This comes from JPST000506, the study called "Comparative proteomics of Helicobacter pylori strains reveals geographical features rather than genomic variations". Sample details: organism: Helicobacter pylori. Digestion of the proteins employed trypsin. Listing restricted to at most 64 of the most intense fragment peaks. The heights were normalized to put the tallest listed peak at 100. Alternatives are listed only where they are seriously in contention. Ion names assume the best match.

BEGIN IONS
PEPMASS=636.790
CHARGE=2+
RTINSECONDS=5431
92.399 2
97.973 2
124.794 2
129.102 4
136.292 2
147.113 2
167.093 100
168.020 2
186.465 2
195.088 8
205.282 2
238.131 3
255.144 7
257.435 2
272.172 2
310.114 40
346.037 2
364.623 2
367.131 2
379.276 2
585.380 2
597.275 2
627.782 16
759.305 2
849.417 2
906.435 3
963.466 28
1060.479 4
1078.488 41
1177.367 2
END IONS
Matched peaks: y2 272.17 | y7 849.42 | y8 906.44 | y9 963.47 | y10 1078.49 | b2 310.11 | b3 367.13 | b7 759.31 | y2-NH3 255.14 | y10-H2O 1060.48 | a1 167.09 | parent-H2O^2+ 627.78
Top candidate: H(+57.02)DGGTSFNQPR, moderate, 75%; alternatively (+57.02)-HDGGTSFNQPR, very low, 15%